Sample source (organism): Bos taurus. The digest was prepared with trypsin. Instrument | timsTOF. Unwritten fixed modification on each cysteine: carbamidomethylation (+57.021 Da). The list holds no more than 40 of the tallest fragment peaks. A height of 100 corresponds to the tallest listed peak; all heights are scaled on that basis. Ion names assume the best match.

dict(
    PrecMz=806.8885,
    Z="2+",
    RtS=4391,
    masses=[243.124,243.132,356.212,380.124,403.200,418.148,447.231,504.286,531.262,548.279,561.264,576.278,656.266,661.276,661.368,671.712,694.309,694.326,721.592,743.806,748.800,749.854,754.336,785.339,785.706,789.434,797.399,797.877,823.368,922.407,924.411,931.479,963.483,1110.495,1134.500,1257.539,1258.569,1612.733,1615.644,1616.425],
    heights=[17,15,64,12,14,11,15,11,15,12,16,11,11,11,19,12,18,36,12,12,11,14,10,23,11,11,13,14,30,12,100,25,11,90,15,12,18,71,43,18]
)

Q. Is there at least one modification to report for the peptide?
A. Modifications to report: none.

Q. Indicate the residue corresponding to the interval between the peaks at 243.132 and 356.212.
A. The gap equals 113.080 and corresponds to leucine or isoleucine (L/I), which has a residue mass of 113.084.

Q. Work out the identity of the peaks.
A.
  243.13 b(2)
  356.21 b(3)
  403.20 y(3)
  531.26 y(4)
  576.28 internal-ELFW
  694.33 y(5)
  797.88 parent-H2O(2+)
  823.37 y(6)
  924.41 y(7)
  1110.50 y(8)
  1257.54 y(9)

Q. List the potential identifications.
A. IELFWTEYQNNR (prob. 99%)

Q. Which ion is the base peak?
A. The ion observed at m/z 924.411 is y(7). It represents the last 7 residues (TEYQNNR), charge 1+.

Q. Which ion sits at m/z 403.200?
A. The ion observed at m/z 403.200 is y(3). It represents the last 3 residues (NNR), charge 1+.

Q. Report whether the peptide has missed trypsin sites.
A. Count: 0.